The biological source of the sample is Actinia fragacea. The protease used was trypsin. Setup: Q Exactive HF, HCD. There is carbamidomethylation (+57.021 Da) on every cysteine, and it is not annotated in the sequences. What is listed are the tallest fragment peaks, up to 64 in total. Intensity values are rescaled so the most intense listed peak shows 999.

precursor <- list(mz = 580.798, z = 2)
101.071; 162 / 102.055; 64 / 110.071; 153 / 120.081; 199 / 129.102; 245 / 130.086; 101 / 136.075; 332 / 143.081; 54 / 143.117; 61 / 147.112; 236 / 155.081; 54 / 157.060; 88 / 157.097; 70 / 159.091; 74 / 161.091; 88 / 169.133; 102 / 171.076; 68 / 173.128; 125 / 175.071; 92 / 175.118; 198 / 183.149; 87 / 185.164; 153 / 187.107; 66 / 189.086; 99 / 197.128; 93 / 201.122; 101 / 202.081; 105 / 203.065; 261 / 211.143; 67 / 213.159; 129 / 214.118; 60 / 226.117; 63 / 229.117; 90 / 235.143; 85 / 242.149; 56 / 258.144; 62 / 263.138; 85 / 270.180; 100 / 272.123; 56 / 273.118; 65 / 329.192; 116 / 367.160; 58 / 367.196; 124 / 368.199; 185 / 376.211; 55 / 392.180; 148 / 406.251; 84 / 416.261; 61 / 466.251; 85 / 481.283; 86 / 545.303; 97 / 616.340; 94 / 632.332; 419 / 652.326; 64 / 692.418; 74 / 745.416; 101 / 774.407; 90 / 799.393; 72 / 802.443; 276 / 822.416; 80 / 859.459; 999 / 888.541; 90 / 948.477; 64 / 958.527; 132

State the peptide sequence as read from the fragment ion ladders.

The uncharged mass of the precursor at m/z 580.798 (2+) is 1159.581 Da.

y ladder from the C-terminus, baseline water + proton = 19.018:
y1 175.118: +156.100 = R
y3 416.261: +241.143 = possibly L/I + Q (order not shown)
y4 545.303: +129.042 = E
y5 632.332: +87.029 = S
y6 745.416: +113.084 = L/I
y7 802.443: +57.027 = G
y8 859.459: +57.016 = G
y9 958.527: +99.068 = V
Going from the last y ion to the whole peptide (MH+): 202.06 = possibly A + M, or D + S (order not shown)

Partial sequence: [202.06]VGGLSE[241.143]R. Read L as L or I.

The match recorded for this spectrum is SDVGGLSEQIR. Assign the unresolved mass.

SD accounts for the 202.06 gap (calc. 202.059).
QI accounts for the 241.143 gap (calc. 241.143).
Its calculated mass is 1159.583 Da, and the precursor gives 1159.581.

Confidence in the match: 0.99
Fragment ions: 175.118 y1 | 416.261 y3 | 545.303 y4 | 632.332 y5 | 745.416 y6 | 802.443 y7 | 859.459 y8 | 958.527 y9 | 203.065 b2 | 175.071 a2 | 214.118 internal VGG | 258.144 internal GLS | 272.123 internal DVG | 101.071 imm. Q | 102.055 imm. E